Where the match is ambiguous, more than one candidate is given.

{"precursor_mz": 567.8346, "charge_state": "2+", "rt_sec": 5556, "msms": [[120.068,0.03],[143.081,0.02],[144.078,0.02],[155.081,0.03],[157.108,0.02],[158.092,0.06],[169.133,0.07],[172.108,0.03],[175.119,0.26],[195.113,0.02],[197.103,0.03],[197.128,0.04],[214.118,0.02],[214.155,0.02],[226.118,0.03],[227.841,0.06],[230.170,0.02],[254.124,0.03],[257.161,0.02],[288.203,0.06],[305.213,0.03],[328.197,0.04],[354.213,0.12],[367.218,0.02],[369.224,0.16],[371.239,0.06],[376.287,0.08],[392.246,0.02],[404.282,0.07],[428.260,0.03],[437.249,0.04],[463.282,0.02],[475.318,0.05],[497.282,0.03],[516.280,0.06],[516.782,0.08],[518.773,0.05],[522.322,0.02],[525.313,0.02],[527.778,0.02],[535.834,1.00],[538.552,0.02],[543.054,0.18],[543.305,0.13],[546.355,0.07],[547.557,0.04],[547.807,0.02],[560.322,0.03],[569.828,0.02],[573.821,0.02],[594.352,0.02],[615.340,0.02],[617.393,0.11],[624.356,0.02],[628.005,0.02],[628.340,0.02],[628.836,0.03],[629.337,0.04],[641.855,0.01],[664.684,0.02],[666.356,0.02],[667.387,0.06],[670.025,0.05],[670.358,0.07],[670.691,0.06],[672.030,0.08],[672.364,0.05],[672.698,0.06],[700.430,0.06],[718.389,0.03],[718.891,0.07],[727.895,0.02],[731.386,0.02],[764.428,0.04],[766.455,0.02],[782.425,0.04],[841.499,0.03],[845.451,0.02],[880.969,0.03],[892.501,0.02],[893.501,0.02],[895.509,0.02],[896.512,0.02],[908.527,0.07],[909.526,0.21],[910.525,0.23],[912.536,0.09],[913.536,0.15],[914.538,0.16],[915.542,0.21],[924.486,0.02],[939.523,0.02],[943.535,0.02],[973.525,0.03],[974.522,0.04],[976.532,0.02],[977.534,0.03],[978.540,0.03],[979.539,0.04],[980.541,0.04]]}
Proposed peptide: [+304.2071]-VAAAM[+15.9949]PVR
ID confidence: 99%
Competing matches: none found
Mods: a TMTpro tag on the N-terminus and oxidation on M5
Molecular formula: C43[13C]7H88N12[15N]2O13S
Precursor error: -0.4 ppm
Intensity explained: 36%
Backbone bonds with an ion: 6 of 7
From protein: SNW domain-containing protein 1 (SNW1, Q13573)
Order not fixed by the main ion series: P6-V7
Peaks accounted for: y1 = 175.119, y3 = 371.239, y7 = 731.386, b1 = 404.282, b2 = 475.318, b3 = 546.355, b4 = 617.393, b5 = 764.428, y1-18 = 157.108, y1-17 = 158.092, y2-17 = 257.161, y3-17 = 354.213, y5-64 = 525.313, y7-64 = 667.387, b5-64 = 700.430, a1 = 376.287, precursor-64(2+) = 535.834, whole tag = 305.213

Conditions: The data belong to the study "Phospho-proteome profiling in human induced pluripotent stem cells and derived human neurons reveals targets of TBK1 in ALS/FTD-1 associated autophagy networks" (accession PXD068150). The sample was obtained from Homo sapiens. Sample conditions: method: TMTpro 18-plex, Orbitrap HCD MS2. Cleaved with trypsin. Frag. method: HCD.